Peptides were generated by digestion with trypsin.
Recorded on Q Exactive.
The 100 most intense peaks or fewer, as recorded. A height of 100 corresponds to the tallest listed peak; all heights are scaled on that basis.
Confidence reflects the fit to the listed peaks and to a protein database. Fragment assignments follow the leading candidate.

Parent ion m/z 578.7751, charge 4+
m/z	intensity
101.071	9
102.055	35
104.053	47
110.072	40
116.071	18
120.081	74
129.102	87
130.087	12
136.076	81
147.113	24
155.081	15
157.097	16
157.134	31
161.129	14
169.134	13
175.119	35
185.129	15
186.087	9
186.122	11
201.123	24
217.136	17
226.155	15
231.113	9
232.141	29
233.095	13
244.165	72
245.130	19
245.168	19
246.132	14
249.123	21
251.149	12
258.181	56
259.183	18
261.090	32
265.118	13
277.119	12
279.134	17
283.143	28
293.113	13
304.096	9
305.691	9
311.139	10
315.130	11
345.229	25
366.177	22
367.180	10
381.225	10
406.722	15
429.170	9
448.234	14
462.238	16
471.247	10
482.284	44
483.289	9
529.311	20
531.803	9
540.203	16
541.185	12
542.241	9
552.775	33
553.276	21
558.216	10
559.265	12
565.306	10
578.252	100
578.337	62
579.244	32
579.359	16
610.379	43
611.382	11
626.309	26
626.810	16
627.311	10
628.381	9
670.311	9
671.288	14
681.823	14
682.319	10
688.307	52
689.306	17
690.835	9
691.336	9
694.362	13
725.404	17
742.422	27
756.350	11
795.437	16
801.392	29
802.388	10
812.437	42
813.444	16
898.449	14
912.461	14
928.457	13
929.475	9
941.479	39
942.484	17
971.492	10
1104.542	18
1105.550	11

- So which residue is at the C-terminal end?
  The residue is arginine (R).

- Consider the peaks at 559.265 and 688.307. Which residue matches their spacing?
  Taking the difference yields 129.042, in agreement with glutamate (E), residue mass 129.043.

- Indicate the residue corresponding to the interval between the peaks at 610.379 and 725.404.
  Observed 115.025, residue mass 115.027, matched to aspartate (D).

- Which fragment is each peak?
  101.071 [imm Q], 102.055 [imm E], 104.053 [imm M], 110.072 [imm H], 120.081 [imm F], 136.076 [imm Y], 175.119 [y1], 186.087 [GQ internal], 217.136 [LM-CO internal], 232.141 [y2], 233.095 [ME-CO internal], 245.130 [LM internal], 249.123 [EF-CO internal], 251.149 [HL internal], 261.090 [ME internal], 265.118 [YE-CO internal], 277.119 [EF internal], 283.143 [FY-CO internal], 293.113 [YE internal], 305.691 [y5++], 311.139 [FY internal], 315.130 [GQE internal], 406.722 [y7++], 429.170 [NGQE internal], 462.238 [y8-H2O++], 471.247 [y8++], 482.284 [y4], 483.289 [y4 isotope], 542.241 [b5-NH3], 552.775 [y9++], 553.276 [y9++ isotope], 559.265 [b5], 610.379 [y5], 611.382 [y5 isotope], 626.309 [y10++], 626.810 [y10++ isotope], 627.311 [y10++ 2nd isotope], 671.288 [b6-NH3], 681.823 [y11-H2O++], 682.319 [y11-H2O++ isotope], 688.307 [b6], 689.306 [b6 isotope], 690.835 [y11++], 691.336 [y11++ isotope], 725.404 [y6], 756.350 [y12++], 801.392 [b7], 802.388 [b7 isotope], 812.437 [y7], 813.444 [y7 isotope], 941.479 [y8], 942.484 [y8 isotope], 1104.542 [y9], 1105.550 [y9 isotope]

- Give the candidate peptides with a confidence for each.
  1) KMNGQELMEFYESDKHLGR, 0.99